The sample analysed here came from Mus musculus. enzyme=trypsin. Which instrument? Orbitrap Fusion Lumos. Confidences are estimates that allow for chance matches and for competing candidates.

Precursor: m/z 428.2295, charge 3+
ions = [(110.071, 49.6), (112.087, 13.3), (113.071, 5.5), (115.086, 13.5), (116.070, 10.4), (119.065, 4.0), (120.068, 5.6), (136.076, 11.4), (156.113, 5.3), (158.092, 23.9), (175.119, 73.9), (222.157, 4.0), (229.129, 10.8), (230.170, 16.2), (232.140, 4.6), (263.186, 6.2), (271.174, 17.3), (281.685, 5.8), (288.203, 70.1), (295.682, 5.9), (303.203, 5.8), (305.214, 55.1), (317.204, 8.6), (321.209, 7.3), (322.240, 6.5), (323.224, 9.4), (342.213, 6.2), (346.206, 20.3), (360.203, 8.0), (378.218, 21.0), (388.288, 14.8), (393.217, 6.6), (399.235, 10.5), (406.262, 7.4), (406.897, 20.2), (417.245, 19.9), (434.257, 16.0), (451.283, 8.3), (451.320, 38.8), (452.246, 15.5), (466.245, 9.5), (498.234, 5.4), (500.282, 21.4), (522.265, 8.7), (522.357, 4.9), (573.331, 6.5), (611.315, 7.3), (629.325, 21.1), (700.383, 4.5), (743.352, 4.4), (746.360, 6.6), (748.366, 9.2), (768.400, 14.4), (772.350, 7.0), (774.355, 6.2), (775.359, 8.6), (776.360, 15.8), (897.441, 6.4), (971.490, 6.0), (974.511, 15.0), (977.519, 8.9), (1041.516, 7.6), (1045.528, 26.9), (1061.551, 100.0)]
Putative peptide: [TMTpro]-EREM[Oxidation]ELR 99%
Elemental formula: C46[13C]7H92N14[15N]2O18S
Calculated monoisotopic mass: 1281.6672 Da
Mass error: -0.4 ppm
Explained intensity: 39%
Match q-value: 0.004
Observed mass: 1281.667 Da
Order taken from the database: none
Annotated peaks:
- y1, 175.12
- y2, 288.20
- y3, 417.25
- b1, 434.26
- b2^2, 295.68
- b3^2, 360.20
- y1-17, 158.09
- y2-17, 271.17
- y3-18, 399.24
- y4-64, 500.28
- y5-64, 629.33
- b2-17, 573.33
- a1, 406.26
- prec-64^3, 406.90
- imm. R-17, 112.09
- tag ion, 305.21